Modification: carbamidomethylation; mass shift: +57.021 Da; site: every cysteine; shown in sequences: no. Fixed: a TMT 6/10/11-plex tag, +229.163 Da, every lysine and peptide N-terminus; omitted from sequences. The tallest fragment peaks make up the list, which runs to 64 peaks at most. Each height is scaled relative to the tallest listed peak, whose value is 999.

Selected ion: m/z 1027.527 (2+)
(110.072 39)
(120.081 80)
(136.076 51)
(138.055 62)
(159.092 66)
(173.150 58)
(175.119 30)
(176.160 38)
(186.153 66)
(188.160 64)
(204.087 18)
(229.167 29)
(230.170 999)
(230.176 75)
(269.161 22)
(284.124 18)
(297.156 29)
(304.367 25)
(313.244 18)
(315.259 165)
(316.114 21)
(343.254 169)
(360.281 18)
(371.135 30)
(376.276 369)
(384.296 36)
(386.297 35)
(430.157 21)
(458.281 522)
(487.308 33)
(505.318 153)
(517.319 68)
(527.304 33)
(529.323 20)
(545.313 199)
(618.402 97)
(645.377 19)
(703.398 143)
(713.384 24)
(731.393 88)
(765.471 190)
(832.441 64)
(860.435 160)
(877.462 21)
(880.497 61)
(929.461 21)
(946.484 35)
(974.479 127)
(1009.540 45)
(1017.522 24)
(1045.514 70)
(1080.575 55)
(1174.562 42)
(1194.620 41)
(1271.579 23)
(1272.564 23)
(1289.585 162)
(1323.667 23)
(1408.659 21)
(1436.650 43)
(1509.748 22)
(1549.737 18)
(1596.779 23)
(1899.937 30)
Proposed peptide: IDSWENAEDFLEK - 0.99
Calculated mass: 2053.0410 Da
Matched intensity: 84%
Bonds covered: 12 of 12
Taxon: Homo sapiens
Neutral mass: 2053.039 Da
Order taken from the database: none
Peak annotations: 120.08 = immonium F, 159.09 = immonium W, 230.17 = cleaved tag, 315.26 = a1, 316.11 = AED internal, 343.25 = b1, 376.28 = y1, 430.16 = NAED internal, 458.28 = b2, 487.31 = y2-18, 505.32 = y2, 517.32 = a3, 527.30 = b3-18, 545.31 = b3, 618.40 = y3, 703.40 = a4, 713.38 = b4-18, 731.39 = b4, 765.47 = y4, 832.44 = a5, 860.44 = b5, 880.50 = y5, 946.48 = a6, 974.48 = b6, 1009.54 = y6, 1017.52 = a7, 1045.51 = b7, 1080.58 = y7, 1174.56 = b8, 1194.62 = y8, 1271.58 = b9-18, 1272.56 = b9-17, 1289.59 = b9, 1323.67 = y9, 1408.66 = a10, 1436.65 = b10, 1509.75 = y10, 1549.74 = b11, 1596.78 = y11

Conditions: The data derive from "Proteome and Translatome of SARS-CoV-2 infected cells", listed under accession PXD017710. organism=Homo sapiens. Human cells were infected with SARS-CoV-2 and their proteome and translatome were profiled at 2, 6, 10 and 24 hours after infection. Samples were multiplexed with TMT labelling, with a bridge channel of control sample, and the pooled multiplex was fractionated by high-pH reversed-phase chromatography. Digestion protease: trypsin. Fragmentation by HCD; spectra measured on Q Exactive HF.